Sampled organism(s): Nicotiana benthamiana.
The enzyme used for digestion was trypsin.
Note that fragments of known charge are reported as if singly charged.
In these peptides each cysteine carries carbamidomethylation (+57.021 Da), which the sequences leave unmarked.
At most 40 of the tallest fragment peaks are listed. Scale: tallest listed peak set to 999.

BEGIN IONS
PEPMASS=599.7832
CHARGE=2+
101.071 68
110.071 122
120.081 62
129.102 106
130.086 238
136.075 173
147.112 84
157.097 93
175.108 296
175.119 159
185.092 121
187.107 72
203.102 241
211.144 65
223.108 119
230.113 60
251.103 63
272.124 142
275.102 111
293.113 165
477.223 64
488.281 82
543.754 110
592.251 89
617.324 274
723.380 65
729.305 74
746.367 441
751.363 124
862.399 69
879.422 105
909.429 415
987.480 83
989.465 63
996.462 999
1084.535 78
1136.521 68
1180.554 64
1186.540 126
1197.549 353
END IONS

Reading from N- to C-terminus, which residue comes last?
The residue is arginine (R).

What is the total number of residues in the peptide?
The peptide has 10 residues.

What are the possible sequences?
TTSYEEEALR [very strong]

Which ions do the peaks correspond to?
175.119 -> y1, 488.281 -> y4, 617.324 -> y5, 746.367 -> y6, 909.429 -> y7, 996.462 -> y8, 203.102 -> b2, 185.092 -> b2-H2O, 272.124 -> b3-H2O, 175.108 -> a2, 223.108 -> internal SY-CO, 251.103 -> internal SY, 275.102 -> internal YE-H2O, 293.113 -> internal YE, 136.075 -> immonium Y